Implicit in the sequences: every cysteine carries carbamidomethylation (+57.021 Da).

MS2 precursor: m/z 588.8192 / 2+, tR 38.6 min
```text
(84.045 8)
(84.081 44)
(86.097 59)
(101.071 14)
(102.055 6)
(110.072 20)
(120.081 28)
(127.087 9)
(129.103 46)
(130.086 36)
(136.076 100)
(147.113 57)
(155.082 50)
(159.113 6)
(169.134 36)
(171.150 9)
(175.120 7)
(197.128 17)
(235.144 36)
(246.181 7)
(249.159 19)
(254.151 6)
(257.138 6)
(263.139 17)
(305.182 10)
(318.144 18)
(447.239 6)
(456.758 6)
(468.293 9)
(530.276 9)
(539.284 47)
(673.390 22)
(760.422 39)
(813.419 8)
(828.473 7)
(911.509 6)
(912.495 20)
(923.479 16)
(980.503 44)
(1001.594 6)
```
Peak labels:
147.113: y1
305.182: y3
673.390: y7
760.422: y8
923.479: y9
980.503: y10
539.284: y11²⁺
197.128: b2
254.151: b3
129.103: y1-H2O
130.086: y1-NH3
530.276: y11-H2O²⁺
169.134: a2
127.087: int. PG-CO
155.082: int. PG
318.144: int. PGY
84.081: immonium K-NH3
86.097: immonium L/I
136.076: immonium Y
ID: VPGYSGPTLGTK
Conf.: 99%
Modified residues: none
Formula: C53H85N13O17
Theoretical neutral mass: 1175.6186 Da
Precursor error: +4.4 ppm
Backbone bonds with an ion: 7 of 11
Protein: Calponin-homology (CH) domain-containing protein (PANT1444_LOCUS6584, A0A7S0EBS0)
Organism: Phaeocystis antarctica
Neutral mass: 1175.624 Da
Order not shown by the fragments: G6-L9, G10-T11

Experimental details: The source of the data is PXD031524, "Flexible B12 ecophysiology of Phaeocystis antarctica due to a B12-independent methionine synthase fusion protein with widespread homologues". The biological source of the sample is Phaeocystis antarctica. The protease here was trypsin. Measurements were performed with Q Exactive as the instrument.